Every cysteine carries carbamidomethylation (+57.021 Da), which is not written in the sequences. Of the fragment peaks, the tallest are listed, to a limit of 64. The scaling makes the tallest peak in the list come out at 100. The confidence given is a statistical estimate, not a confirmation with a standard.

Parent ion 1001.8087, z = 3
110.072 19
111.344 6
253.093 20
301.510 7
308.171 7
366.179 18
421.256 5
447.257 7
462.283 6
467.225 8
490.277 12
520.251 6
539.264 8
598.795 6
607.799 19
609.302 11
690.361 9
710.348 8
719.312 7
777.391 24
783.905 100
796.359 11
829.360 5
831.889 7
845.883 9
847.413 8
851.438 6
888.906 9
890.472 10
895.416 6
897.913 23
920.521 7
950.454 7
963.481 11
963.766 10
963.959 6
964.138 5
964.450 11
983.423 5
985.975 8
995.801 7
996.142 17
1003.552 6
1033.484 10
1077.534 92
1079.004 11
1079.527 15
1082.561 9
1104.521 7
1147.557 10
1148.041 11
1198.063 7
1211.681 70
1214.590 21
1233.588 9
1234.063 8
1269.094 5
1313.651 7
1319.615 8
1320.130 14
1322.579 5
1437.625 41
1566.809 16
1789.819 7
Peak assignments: H immonium 110.072 | b2 253.093 | b3 366.179 | b4 467.225 | int. PGVVH 490.277 | b5-18 520.251 | y10^2 539.264 | y11-18^2 598.795 | y11^2 607.799 | b6 609.302 | b7 710.348 | b13^2 719.312 | y15^2 783.905 | b15^2 796.359 | b16^2 845.883 | b8 847.413 | y8 851.438 | b17^2 895.416 | y18^2 950.454 | b18^2 963.959 | y19^2 985.975 | prec-18^3 995.801 | prec-17^3 996.142 | b9 1033.484 | y10 1077.534 | y20^2 1079.004 | b10 1104.521 | y21^2 1147.557 | y22^2 1198.063 | y11 1214.590 | y23^2 1233.588 | y24^2 1269.094 | y12 1313.651 | y25^2 1319.615 | b12 1322.579 | b13 1437.625 | y15 1566.809 | b17 1789.819
Proposed sequence: DHLTAATHWASMDPGVVHPELNGAAYSR (confidence 0.99)
Chemical formula: C131H195N39O41S; Bond coverage: 16 of 27; Species: Gallus gallus; Measured neutral mass: 3002.404 Da; Order not shown by the fragments: D1-H2, S11-M12, P14-G15, P19-E20, L21-R28

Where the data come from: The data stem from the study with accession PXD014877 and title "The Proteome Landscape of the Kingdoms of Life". Conditions of this sample: organism: Gallus gallus; fraction: high-pH fraction 7. Digest: trypsin. The mass spectrometer used was Q Exactive, with HCD as the fragmentation method.